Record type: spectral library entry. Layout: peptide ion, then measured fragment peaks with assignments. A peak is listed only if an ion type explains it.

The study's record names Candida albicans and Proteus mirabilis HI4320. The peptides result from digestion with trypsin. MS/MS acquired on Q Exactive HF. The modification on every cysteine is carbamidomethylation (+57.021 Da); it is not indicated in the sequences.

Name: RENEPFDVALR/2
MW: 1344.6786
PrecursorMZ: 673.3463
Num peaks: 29
120.081 8 Imm-F
157.109 10 y(1)-H2O
157.133 5 internal-AL-CO
158.092 16 y(1)-NH3
171.113 6 internal-VA
175.119 90 y(1)
185.130 6 internal-AL
269.124 10 b(2)-NH3
271.177 24 y(2)-NH3
288.203 5 y(2)
342.214 10 y(3)-NH3
359.240 9 y(3)
360.156 19 internal-PFD
383.166 5 b(3)-NH3
400.194 7 b(3)
458.309 100 y(4)
501.242 16 a(4)
512.211 11 b(4)-NH3
529.236 37 b(4)
664.835 11 p-NH3++
817.457 36 y(7)
871.366 28 b(7)-NH3
888.385 85 b(7)
987.446 9 b(8)
1030.496 9 a(9)
1058.488 18 b(9)
1060.534 8 y(9)
1171.581 10 b(10)
1189.586 8 y(10)
How sure: 99%

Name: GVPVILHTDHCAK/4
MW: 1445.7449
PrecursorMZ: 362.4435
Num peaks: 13
129.103 100 a(2)
130.087 19 y(1)-NH3
133.043 7 Imm-C(cam)
147.113 17 y(1)
157.096 17 b(2)
218.149 5 y(2)
310.213 9 internal-PVI
336.129 5 internal-HTD-H2O
354.140 9 internal-HTD
378.180 11 y(3)
515.240 10 y(4)
630.264 4 y(5)
731.315 8 y(6)
How sure: 99%

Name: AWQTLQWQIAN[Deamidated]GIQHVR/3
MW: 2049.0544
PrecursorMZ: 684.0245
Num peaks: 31
143.118 14 internal-GI-CO
159.092 84 Imm-W
171.113 11 internal-GI
175.119 38 y(1)
187.144 15 internal-TL-CO
197.128 10 internal-TL-H2O
215.139 9 internal-TL
230.131 55 a(2)
242.150 25 internal-LQ
258.123 50 b(2)
274.188 17 y(2)
286.138 16 internal-N[Deamidated]GI
287.149 12 internal-WQ-CO
315.145 44 internal-WQ
318.182 25 y(5)-NH3++
325.184 13 internal-QTL-H2O
343.197 17 internal-QTL
386.181 13 b(3)
411.248 23 y(3)
471.257 8 internal-QTLQ
487.229 9 b(4)
539.309 26 y(4)
582.302 8 b(5)-H2O
709.410 100 y(6)
807.414 12 y(7)-NH3
824.438 77 y(7)
895.474 94 y(8)
1008.562 39 y(9)
1119.606 11 y(10)-NH3
1136.613 14 y(10)
1322.693 12 y(11)
How sure: 99%